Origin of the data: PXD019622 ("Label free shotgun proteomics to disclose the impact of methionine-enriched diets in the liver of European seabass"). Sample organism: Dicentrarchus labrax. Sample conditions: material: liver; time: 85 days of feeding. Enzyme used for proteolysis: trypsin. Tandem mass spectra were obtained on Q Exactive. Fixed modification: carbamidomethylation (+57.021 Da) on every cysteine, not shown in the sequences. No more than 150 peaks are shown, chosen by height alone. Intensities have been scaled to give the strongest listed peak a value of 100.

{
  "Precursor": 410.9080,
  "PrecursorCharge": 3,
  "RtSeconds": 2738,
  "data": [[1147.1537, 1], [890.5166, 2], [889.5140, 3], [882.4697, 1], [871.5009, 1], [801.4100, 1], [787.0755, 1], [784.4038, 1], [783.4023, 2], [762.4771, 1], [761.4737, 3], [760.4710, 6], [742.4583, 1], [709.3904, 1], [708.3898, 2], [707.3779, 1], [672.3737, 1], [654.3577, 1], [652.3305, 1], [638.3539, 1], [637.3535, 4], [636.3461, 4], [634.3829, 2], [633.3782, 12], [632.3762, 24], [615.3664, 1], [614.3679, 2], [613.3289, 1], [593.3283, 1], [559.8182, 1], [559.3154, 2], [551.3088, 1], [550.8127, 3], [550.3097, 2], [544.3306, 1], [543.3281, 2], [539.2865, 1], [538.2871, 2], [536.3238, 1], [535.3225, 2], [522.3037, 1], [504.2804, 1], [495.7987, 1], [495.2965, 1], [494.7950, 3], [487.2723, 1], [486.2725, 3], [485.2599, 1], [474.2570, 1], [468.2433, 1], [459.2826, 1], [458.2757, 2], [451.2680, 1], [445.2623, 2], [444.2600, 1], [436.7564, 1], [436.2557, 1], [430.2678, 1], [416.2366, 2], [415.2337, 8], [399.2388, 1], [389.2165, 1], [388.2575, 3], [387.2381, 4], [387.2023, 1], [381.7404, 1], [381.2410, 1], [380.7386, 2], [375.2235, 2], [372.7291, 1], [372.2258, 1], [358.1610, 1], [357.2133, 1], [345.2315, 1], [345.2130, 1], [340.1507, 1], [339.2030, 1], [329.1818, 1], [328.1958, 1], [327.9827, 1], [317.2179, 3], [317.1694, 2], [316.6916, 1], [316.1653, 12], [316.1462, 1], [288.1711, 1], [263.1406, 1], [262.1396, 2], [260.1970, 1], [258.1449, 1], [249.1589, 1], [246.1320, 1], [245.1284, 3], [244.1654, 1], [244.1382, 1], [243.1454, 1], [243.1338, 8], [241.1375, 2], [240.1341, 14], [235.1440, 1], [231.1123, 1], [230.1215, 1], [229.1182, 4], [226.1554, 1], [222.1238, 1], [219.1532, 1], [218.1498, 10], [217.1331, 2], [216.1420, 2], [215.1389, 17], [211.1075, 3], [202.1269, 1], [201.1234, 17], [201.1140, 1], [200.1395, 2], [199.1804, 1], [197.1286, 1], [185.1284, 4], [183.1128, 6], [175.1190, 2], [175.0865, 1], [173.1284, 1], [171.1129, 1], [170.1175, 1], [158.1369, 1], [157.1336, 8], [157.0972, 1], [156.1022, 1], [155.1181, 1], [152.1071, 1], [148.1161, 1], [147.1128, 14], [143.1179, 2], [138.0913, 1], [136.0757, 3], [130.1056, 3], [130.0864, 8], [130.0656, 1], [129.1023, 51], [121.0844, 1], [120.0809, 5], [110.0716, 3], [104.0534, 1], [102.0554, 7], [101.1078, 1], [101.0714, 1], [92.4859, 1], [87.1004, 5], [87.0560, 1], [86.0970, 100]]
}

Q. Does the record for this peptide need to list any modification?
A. None.

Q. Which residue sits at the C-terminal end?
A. K, lysine.

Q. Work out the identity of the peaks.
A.
86.0970	Imm-L/I
129.1023	y1-H2O
632.3762	y6
201.1234	y2-NH3
215.1389	a2
240.1341	int EK-H2O
147.1128	y1
633.3782	y6 iso1
316.1653	int PFA
218.1498	y2
415.2337	int PFAV
130.0864	y1-NH3
243.1338	b2
102.0554	Imm-E
760.4710	y7
87.1004	Imm-L/I iso1
120.0809	Imm-F
229.1182	int EV
245.1284	int PF
889.5140	y8
388.2575	y4
494.7950	y9^2+
486.2725	int PFAVA
130.1056	y1-H2O iso1
550.8127	y10-H2O^2+ iso1
317.2179	y3
211.1075	int EV-H2O
761.4737	y7 iso1
200.1395	y2-H2O
217.1331	int PF-CO
890.5166	y8 iso1
550.3097	y10-H2O^2+
241.1375	int EK-H2O iso1
216.1420	a2 iso1
380.7386	y7^2+
535.3225	y5
143.1179	int AV-CO
416.2366	int PFAV iso1
634.3829	y6 iso2
445.2623	y8^2+
317.1694	int PFA iso1
559.3154	y10^2+
258.1449	int EK
381.2410	y7^2+ iso1
536.3238	y5 iso1
202.1269	y2-NH3 iso1
171.1129	int AV
444.2600	int KPFA
871.5009	y8-H2O
101.1078	Imm-K
436.2557	y8-H2O^2+
316.6916	y6^2+
495.2965	y9^2+ iso1
357.2133	int VEK
148.1161	y1 iso1
559.8182	y10^2+ iso1
487.2723	int PFAVA iso1
436.7564	y8-H2O^2+ iso1
219.1532	y2 iso1
246.1320	int PF iso1
244.1382	b2 iso1
226.1554	int KP
372.2258	y7-NH3^2+
495.7987	y9^2+ iso2
358.1610	int EVE
230.1215	int EV iso1
389.2165	int FAVA
381.7404	y7^2+ iso2
762.4771	y7 iso2
121.0844	Imm-F iso1
340.1507	int EVE-H2O
339.2030	int VEK-H2O

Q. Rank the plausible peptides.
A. IEVEKPFAVAK - 0.99

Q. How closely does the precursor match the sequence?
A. Since the calculated m/z is 410.9079, the error works out to +0.2 ppm.